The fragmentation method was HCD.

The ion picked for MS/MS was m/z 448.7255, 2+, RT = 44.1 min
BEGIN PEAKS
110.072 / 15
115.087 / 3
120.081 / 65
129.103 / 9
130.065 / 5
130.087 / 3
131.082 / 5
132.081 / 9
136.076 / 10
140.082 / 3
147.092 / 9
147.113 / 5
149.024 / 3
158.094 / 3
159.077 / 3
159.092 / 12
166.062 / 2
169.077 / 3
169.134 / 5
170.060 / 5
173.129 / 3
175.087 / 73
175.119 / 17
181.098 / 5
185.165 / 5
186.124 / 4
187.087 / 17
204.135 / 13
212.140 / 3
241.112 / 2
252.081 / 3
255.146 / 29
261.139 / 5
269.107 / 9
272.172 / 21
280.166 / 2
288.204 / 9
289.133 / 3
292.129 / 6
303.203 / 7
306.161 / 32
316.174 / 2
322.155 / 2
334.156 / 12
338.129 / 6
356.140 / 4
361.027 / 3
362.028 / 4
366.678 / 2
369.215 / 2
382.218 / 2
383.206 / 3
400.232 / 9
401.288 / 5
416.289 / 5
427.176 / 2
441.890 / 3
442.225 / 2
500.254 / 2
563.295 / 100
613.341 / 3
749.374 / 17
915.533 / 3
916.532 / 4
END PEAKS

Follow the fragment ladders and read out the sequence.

At charge 2+, a precursor m/z of 448.7255 gives a neutral mass of 895.436 Da.

y series, reading in from the C-terminus, initial value water plus a proton (19.018):
y1 175.119: +156.101 = R
y2 272.172: +97.053 = P
y3 400.232: +128.060 = Q
y4 563.295: +163.063 = Y
y5 749.374: +186.079 = W
End of the y ladder to MH+: 147.07 = F

Matched peptide: FWYQPR. Calculated mass: 895.434 Da.

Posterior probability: 99%
Annotated peaks:
175.12,y1
272.17,y2
400.23,y3
563.30,y4
749.37,y5
334.16,b2
158.09,y1-NH3
255.15,y2-NH3
382.22,y3-H2O
383.21,y3-NH3
366.68,y5-NH3++
306.16,a2
292.13,internal-YQ
120.08,imm(F)
136.08,imm(Y)
159.09,imm(W)